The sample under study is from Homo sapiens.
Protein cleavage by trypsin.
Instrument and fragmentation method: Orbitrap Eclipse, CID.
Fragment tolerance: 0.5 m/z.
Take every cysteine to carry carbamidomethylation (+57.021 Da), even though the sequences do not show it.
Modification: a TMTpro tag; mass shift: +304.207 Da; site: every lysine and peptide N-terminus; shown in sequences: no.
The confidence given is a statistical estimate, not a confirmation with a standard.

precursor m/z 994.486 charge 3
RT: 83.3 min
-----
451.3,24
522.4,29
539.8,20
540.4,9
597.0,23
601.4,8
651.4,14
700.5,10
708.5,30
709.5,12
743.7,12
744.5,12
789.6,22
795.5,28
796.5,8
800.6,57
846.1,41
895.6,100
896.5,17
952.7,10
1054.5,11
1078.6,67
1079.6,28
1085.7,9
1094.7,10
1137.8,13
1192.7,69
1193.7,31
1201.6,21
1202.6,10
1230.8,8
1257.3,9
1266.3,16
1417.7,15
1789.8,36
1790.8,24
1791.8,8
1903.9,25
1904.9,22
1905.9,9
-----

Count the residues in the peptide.
Residues: 20.

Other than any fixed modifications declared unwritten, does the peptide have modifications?
No modification to report.

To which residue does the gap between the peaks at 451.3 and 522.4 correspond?
Observed 71.1, residue mass 71.0, matched to alanine (A).

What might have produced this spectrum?
  FQACNEFSECLVNPWSGEAK, 99%

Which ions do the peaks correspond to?
451.3,y1
522.4,y2
539.8,y7^2
597.0,y8^2
601.4,b7^2
651.4,y3 or b3
708.5,y4
709.5,y4 M+1
789.6,b10^2
795.5,y5
796.5,y5 M+1
846.1,b11^2
895.6,b12^2
952.7,b13^2
1054.5,b6
1078.6,y7
1079.6,y7 M+1
1137.8,b16^2
1192.7,y8
1193.7,y8 M+1
1201.6,b7 or y18^2
1230.8,b18^2
1257.3,b19-H2O^2 or y19-NH3^2
1266.3,b19^2
1417.7,b9
1789.8,b12
1790.8,b12 M+1
1903.9,b13
1904.9,b13 M+1

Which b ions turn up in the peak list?
b6, b7, b9, b10, b11, b12, b13, b16, b18 and b19.

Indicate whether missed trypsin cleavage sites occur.
It has none.